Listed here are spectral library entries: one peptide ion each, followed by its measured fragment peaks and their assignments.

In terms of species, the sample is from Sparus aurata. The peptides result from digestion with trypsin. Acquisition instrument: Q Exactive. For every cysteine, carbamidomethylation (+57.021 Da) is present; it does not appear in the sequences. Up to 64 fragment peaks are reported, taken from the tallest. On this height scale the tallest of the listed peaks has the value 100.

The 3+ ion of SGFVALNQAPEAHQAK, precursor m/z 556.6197
<pre>
119.081: 3
120.080: 100 [F immonium]
127.086: 7
129.102: 26 [y1-H2O]
130.086: 6 [y1-NH3]
132.076: 4
136.075: 6
145.060: 5 [b2]
147.112: 11 [y1]
157.133: 7 [int. AL-CO]
169.132: 3
171.112: 5 [int. VA]
175.118: 6
185.127: 5 [int. AL]
187.143: 7
199.106: 5 [int. PE-CO]
215.138: 6
219.148: 8 [int. FV-CO]
226.081: 5
227.101: 8 [int. PE]
228.133: 5 [int. LN]
230.112: 8
231.096: 5
243.107: 13 [int. NQ]
247.106: 5
247.143: 4 [int. FV]
258.159: 4
286.153: 4
292.127: 20 [b3]
299.170: 4 [int. ALN]
314.144: 6 [int. NQA]
329.180: 3 [y3-NH3]
344.180: 4
355.159: 5
356.190: 4 [int. LNQ]
390.701: 7 [y7^2+]
391.196: 4 [b4]
427.226: 4 [int. ALNQ]
429.243: 8
448.251: 5
448.752: 13
462.232: 4 [b5]
483.265: 5 [y4]
529.751: 3
541.343: 9
547.270: 4 [y10^2+]
554.302: 5 [y5]
563.253: 5 [int. PEAHQ]
626.322: 4
634.290: 6 [int. PEAHQA]
639.330: 3 [y12^2+]
669.400: 4
670.402: 5
713.390: 17
780.395: 49 [y7]
799.445: 4
828.416: 9
851.433: 16 [y8]
883.520: 5
895.495: 4
896.497: 12
962.464: 4 [y9-NH3]
970.454: 5
1093.531: 4 [y10]
</pre>
Conf.: 0.99

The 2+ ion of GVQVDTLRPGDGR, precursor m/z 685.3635
<pre>
101.071: 14 [Q immonium]
110.071: 6
112.087: 6 [R-NH3 immonium]
115.086: 4
129.102: 25 [a2]
130.086: 5
143.081: 4
143.117: 17
147.112: 12
157.097: 10 [b2]
157.133: 7
171.112: 16
175.118: 10 [y1]
185.128: 10
197.128: 4
200.138: 4
218.149: 10
227.174: 3
232.140: 100 [y2]
242.149: 38
244.164: 5
284.196: 17
285.155: 16 [b3]
310.211: 4
313.185: 10
327.238: 14
331.233: 21
355.232: 48
359.027: 6
381.248: 3
398.275: 6
426.269: 20
436.239: 32 [y8^2+]
440.321: 6
444.316: 10
468.316: 14
494.332: 3
501.240: 19 [y5]
511.359: 6
539.352: 8
607.316: 7 [y11^2+]
640.346: 5
643.797: 4
676.356: 6 [p-H2O^2+]
676.856: 7 [p-H2O^2+ isotope]
697.316: 3
698.318: 6
727.844: 17
827.363: 4
854.439: 4 [y8-NH3]
869.480: 9 [b8]
877.385: 3
878.388: 6
941.383: 4
942.387: 8
948.423: 3
949.426: 6
969.471: 9 [y9-NH3]
1013.422: 9
1020.461: 5
1068.538: 4 [y10-NH3]
1084.461: 8
1138.580: 47 [b11]
1213.619: 3 [y11]
</pre>
Conf.: 0.99

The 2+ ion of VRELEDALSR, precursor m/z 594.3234
<pre>
84.044: 30 [E-H2O immonium]
84.081: 52
86.096: 91 [L/I immonium]
91.057: 14
101.071: 22
102.055: 32 [E immonium]
110.071: 46
112.086: 10 [R-NH3 immonium]
115.086: 8
120.080: 94
129.101: 84
130.085: 47
136.075: 13
147.112: 99
155.080: 9
157.132: 8
158.091: 14 [y1-NH3]
173.091: 10
175.118: 35 [y1]
201.085: 7
201.122: 17
226.080: 15
228.169: 11
229.117: 11
239.093: 10
239.148: 23 [b2-NH3]
245.122: 13 [y2-NH3]
246.179: 100
248.159: 9
249.121: 36
256.175: 7 [b2]
260.195: 8
277.116: 14
283.101: 12
285.007: 12
299.059: 9
301.112: 15
301.128: 13
355.067: 27
361.205: 8
361.241: 8
368.190: 12 [b3-NH3]
446.268: 49 [y4]
474.288: 8
529.236: 29
533.242: 17
551.253: 11
561.296: 10 [y5]
585.314: 15 [p-H2O^2+]
585.805: 12 [p-NH3^2+]
614.381: 15
637.350: 12
660.351: 16
690.336: 9 [y6]
696.304: 7
714.315: 8
742.366: 41 [b6]
774.408: 21
803.420: 10 [y7]
813.399: 13 [b7]
924.413: 20
926.484: 7 [b8]
932.461: 15 [y8]
942.424: 18
</pre>
Conf.: 0.99

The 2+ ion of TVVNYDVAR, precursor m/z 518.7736
<pre>
72.081: 52 [V immonium]
74.060: 15 [a1]
84.044: 14
84.081: 22
86.096: 61
87.055: 4 [N immonium]
88.039: 4 [D immonium]
91.057: 7
99.055: 4
101.071: 22
102.055: 8
104.053: 10
110.071: 19
112.087: 4 [R-NH3 immonium]
115.086: 5
117.065: 6
120.080: 9
128.106: 4
129.065: 5
129.102: 30
130.086: 11
136.075: 16 [Y immonium]
143.117: 4
145.060: 5
147.112: 19
157.133: 5
158.092: 4 [y1-NH3]
159.076: 4
167.054: 20
169.096: 5
173.127: 100 [a2]
175.118: 20 [y1]
184.071: 6
185.127: 4
186.123: 4
187.070: 5
187.143: 43
197.127: 5
201.122: 40 [b2]
204.133: 6
214.117: 7
215.138: 11
239.093: 4
244.091: 6
244.164: 4
246.154: 3 [y2]
251.149: 6
261.154: 6
299.060: 49
304.160: 7
344.974: 9
345.223: 13 [y3]
359.026: 6
413.278: 5
415.034: 7
460.249: 7 [y4]
509.766: 5 [p-H2O^2+]
623.311: 14 [y5]
720.326: 3 [y6-NH3]
737.352: 23 [y6]
752.350: 3
823.388: 11
825.549: 6
836.420: 32 [y7]
</pre>
Conf.: 0.99

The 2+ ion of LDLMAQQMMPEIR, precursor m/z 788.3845
<pre>
110.071: 41
120.080: 68
129.065: 13
129.102: 55
130.086: 22
136.075: 71
143.117: 12
147.112: 33
155.081: 12
157.133: 11
159.091: 10
169.096: 15
169.133: 20
171.112: 13
175.118: 46 [y1]
183.112: 13
183.148: 12
185.128: 14
185.164: 11
197.127: 24
199.107: 12 [int. PE-CO]
200.102: 12 [int. AQ]
201.122: 23 [a2]
207.111: 12
215.138: 13
217.136: 11
219.111: 13
223.107: 14
226.117: 11
227.102: 24 [int. PE]
228.133: 14
229.117: 43 [b2]
242.149: 20
251.102: 21
258.143: 13
288.201: 39 [y2]
300.153: 16
342.200: 69 [b3]
360.156: 17 [int. DLM]
364.185: 11
431.194: 21 [int. DLMA]
446.259: 11
491.238: 14
493.217: 13
497.271: 12 [y4-NH3]
514.296: 100 [y4]
621.326: 17
645.336: 46 [y5]
706.434: 10
708.290: 34
776.375: 48 [y6]
821.371: 13
887.407: 15 [y7-NH3]
892.407: 11
904.434: 55 [y7]
928.913: 19
985.455: 10
995.584: 13
996.591: 25
1015.465: 12 [y8-NH3]
1032.492: 72 [y8]
1049.481: 21
1103.527: 81 [y9]
1234.572: 26 [y10]
</pre>
Conf.: 0.99

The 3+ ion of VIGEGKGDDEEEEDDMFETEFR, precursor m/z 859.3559
<pre>
185.091: 15
185.128: 26
185.164: 87 [a2]
186.123: 16
191.117: 32
201.122: 11
213.158: 33 [b2]
219.112: 76
230.076: 13
241.081: 16
243.097: 25
256.164: 24
282.894: 11
318.180: 84
322.186: 39 [y2]
328.185: 11
349.149: 15
356.180: 17
361.222: 11
377.143: 11
389.216: 62
414.270: 13
442.019: 12
451.229: 17 [y3]
469.313: 19
473.306: 20
490.228: 14
552.275: 33 [y4]
572.376: 11
664.849: 13
665.351: 14
681.316: 49 [y5]
700.368: 15
828.384: 86 [y6]
841.501: 16
850.423: 11
876.447: 11
880.496: 13
917.345: 17
920.436: 12
930.465: 11
959.423: 32 [y7]
1043.561: 22
1046.381: 11
1062.549: 11
1064.486: 30
1074.447: 35 [y8]
1090.541: 16
1091.544: 17
1129.491: 11 [b11]
1158.585: 12
1173.447: 13 [y20-H2O^2+]
1182.457: 20 [y20^2+]
1189.478: 37 [y9]
1215.610: 100
1227.552: 33
1290.459: 12
1318.517: 22 [y10]
1328.693: 23
1347.643: 14
1399.727: 17
1405.478: 13
1406.488: 14
1448.562: 12
</pre>
Conf.: 0.99